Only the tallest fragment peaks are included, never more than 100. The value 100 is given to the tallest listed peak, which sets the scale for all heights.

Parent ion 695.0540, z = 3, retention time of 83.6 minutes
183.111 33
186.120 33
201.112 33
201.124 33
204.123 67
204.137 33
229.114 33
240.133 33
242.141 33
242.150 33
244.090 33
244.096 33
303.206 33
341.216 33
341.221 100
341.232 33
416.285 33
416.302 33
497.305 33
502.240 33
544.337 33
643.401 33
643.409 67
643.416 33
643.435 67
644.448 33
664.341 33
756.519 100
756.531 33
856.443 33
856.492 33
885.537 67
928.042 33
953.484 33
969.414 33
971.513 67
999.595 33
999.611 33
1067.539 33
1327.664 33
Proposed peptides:
#1 EVLQKEDELNEIVQLVGK: very strong, 99%
Molecular formula: C91H155N23O32
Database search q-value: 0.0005
From protein: H(+)-transporting two-sector ATPase (CHLRE_10g461050v5, A8I164)
Taxon: Chlamydomonas reinhardtii
Marked peaks: 201.124 = a2, 204.137 = y2, 229.114 = b2, 303.206 = y3, 341.221 = int VLQ, 416.285 = y4, 544.337 = y5, 643.416 = y6, 885.537 = y8, 999.595 = y9, 1067.539 = b9-NH3, 1327.664 = b11

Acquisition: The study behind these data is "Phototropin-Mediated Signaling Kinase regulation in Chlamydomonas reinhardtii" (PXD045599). In terms of species, the sample is from Chlamydomonas reinhardtii. The digesting enzyme was trypsin. MS used: TripleTOF 5600.